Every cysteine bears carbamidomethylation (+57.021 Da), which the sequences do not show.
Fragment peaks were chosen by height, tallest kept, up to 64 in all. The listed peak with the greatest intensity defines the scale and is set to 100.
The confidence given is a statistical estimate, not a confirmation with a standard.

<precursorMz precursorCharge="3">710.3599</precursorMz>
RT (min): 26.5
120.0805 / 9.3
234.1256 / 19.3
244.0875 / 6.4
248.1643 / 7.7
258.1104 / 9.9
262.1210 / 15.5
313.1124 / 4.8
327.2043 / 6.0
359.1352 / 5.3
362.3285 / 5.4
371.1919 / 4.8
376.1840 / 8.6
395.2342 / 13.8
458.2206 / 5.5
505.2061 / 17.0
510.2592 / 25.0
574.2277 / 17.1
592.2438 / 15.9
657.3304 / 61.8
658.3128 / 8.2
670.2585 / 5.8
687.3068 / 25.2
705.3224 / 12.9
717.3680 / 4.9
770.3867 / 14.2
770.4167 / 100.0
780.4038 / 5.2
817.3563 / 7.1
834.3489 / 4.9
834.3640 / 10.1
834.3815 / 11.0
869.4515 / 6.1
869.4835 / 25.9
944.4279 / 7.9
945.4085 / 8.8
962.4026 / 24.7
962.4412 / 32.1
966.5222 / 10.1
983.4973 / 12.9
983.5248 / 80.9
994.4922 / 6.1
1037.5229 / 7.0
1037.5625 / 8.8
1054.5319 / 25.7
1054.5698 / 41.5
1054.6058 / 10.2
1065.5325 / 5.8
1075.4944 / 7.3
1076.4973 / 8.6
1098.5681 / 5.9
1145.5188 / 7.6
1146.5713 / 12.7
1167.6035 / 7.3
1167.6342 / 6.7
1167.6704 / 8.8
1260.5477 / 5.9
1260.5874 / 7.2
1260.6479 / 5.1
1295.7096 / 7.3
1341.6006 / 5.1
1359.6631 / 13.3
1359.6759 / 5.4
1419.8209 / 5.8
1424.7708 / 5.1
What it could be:
* NFNESIEQLANVLFDFTK	0.99
Modified residues: none; Chemical formula: C97H145N23O31; Error: +4.8 ppm; Backbone bonds with an ion: 14 of 17
Assigned peaks: 120.0805 imm. F | 234.1256 a2 | 248.1643 y2 | 258.1104 internal EQ | 262.1210 b2 | 327.2043 internal NVL | 359.1352 b3-17 | 371.1919 internal IEQ | 395.2342 y3 | 505.2061 b4 | 510.2592 y4 | 574.2277 b5-18 | 592.2438 b5 | 657.3304 y5 | 687.3068 b6-18 | 705.3224 b6 | 770.4167 y6 | 817.3563 b7-17 | 834.3640 b7 | 869.4835 y7 | 944.4279 b8-18 | 945.4085 b8-17 | 962.4026 b8 | 983.5248 y8 | 1037.5229 y9-17 | 1054.5698 y9 | 1075.4944 b9 | 1076.4973 b9 iso1 | 1146.5713 b10 | 1167.6342 y10 | 1260.5874 b11 | 1295.7096 y11 | 1359.6631 b12 | 1424.7708 y12

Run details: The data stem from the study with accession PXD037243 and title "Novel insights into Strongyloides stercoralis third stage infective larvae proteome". The sample under study is from Strongyloides stercoralis. Experimental condition: material: infective third-stage larvae (iL3); time: 3 days agar plate culture; extract: RapiGest SF in TEAB lysate, tryptic digest. The enzyme used for digestion was trypsin. The spectra were recorded on TripleTOF 5600.